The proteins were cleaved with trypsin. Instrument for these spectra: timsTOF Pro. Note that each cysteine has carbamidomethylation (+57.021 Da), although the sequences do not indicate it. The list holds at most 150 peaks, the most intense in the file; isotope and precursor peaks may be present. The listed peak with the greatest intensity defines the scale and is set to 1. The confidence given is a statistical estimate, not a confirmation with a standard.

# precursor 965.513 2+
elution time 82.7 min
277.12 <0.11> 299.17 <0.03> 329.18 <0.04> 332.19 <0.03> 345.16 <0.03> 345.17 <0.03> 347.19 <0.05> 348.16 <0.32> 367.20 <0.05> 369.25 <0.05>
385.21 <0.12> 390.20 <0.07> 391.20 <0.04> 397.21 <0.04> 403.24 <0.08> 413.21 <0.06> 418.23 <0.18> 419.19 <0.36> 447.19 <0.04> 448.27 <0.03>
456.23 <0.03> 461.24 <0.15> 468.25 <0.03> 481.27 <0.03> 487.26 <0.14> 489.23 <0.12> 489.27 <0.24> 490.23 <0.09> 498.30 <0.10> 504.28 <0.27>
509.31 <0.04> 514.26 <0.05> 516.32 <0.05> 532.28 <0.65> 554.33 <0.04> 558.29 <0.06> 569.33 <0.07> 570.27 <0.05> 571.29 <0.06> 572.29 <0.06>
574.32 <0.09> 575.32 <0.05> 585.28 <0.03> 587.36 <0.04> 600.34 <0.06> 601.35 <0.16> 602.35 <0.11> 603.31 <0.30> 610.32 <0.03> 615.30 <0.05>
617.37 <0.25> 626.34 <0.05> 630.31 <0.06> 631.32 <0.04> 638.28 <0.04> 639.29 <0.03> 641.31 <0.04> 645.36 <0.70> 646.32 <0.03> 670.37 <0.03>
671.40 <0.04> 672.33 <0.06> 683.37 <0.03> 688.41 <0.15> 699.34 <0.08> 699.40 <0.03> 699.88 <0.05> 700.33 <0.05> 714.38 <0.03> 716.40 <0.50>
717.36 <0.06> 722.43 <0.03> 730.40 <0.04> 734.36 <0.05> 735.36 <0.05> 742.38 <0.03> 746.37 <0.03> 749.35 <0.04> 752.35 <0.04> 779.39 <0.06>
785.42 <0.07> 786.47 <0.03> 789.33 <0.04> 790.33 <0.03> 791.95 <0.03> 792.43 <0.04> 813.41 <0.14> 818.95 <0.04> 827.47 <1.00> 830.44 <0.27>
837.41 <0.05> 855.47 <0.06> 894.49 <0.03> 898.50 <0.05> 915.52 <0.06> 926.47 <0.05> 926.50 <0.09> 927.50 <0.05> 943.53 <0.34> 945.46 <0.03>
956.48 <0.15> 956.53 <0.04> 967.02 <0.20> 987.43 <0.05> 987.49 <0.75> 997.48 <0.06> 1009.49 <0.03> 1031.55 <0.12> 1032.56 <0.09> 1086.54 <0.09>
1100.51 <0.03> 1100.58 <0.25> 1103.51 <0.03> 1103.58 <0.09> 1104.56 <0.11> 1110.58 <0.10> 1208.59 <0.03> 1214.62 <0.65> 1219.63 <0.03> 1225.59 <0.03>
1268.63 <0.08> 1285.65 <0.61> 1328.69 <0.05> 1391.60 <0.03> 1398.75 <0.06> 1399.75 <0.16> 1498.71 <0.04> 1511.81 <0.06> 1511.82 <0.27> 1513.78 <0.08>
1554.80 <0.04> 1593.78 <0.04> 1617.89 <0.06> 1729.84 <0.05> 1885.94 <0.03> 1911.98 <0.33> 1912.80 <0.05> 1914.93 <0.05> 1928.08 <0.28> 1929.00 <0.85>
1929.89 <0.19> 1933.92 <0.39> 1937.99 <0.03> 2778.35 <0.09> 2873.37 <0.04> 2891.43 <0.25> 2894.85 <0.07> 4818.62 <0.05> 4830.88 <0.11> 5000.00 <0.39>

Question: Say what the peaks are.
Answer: b2 = 277.12, int(LAN) = 299.17, y3-H2O = 329.18, y3 = 347.19, b3 = 348.16, int(AALL) = 369.25, int(EAAL) = 385.21, a4 = 391.20, y4 = 418.23, b4 = 419.19, y5 = 489.27, a5 = 504.28, b5-H2O = 514.26, b5 = 532.28, int(PQLAAE) = 610.32, a6 = 617.37, b6 = 645.36, a7 = 688.41, y13(2+) = 699.88, b7 = 716.40, y7 = 730.40, b8-NH3 = 813.41, y16-NH3(2+) = 818.95, y8 = 827.47, b8 = 830.44, b9-NH3 = 926.50, b9-NH3 13C = 927.50, b9 = 943.53, y9 = 987.49, b10-NH3 = 1086.54, y10 = 1100.58, y11 = 1214.62, y12-NH3 = 1268.63, y12 = 1285.65, y13 = 1398.75, y14 = 1511.82

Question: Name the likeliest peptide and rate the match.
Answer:
* FEAALLANLCPQLAAEAK, probability 99%

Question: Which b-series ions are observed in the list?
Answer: b2, b3, b4, b5, b6, b7, b8 and b9.

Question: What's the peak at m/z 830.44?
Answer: The ion b8 gives the peak at m/z 830.44; it corresponds to the first 8 residues (FEAALLAN), charge 1+.

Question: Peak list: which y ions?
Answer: y3, y4, y5, y7, y8, y9, y10, y11, y12, y13 and y14.

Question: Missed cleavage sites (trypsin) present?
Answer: Missed sites: 0.